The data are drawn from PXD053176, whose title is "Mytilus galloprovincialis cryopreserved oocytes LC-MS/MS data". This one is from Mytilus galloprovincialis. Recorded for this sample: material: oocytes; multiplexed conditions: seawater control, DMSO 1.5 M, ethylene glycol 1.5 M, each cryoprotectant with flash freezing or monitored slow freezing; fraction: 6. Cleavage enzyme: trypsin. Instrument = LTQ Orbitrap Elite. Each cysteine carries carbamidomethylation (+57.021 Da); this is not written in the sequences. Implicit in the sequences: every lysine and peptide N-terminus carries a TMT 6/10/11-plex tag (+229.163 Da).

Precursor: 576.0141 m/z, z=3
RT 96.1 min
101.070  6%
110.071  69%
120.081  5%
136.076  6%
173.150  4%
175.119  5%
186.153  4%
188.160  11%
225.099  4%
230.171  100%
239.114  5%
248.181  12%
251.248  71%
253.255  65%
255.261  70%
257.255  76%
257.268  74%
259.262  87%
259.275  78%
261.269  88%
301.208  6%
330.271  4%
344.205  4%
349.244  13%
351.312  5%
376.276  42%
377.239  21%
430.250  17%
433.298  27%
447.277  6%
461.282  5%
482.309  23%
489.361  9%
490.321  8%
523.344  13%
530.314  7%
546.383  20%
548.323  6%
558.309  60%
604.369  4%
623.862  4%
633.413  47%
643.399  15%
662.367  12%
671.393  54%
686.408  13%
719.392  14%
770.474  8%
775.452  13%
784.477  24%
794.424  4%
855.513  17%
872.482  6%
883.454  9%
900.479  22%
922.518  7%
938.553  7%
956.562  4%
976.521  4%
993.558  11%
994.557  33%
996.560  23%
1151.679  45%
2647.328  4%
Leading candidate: AEQLLATHSGIK
Probability correct: 99%
Modifications: only the fixed ones
Elemental formula: C71[13C]8H134N18[15N]2O22
Precursor mass error: +0.8 ppm
Share of listed intensity explained: 33%
Bond coverage: 11 of 11
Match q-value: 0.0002
Organism: Mytilus galloprovincialis
Measured neutral mass: 1725.020 Da
Residues the ladder does not order: none
What each peak is: imm. Q 101.070; imm. H 110.071; intact tag 230.171; b1 301.208; y1 376.276; b2 430.250; y2 489.361; a3 530.314; y3 546.383; b3 558.309; y4 633.413; a4 643.399; b4 671.393; y5 770.474; b5 784.477; b6 855.513; b7-H2O 938.553; b7 956.562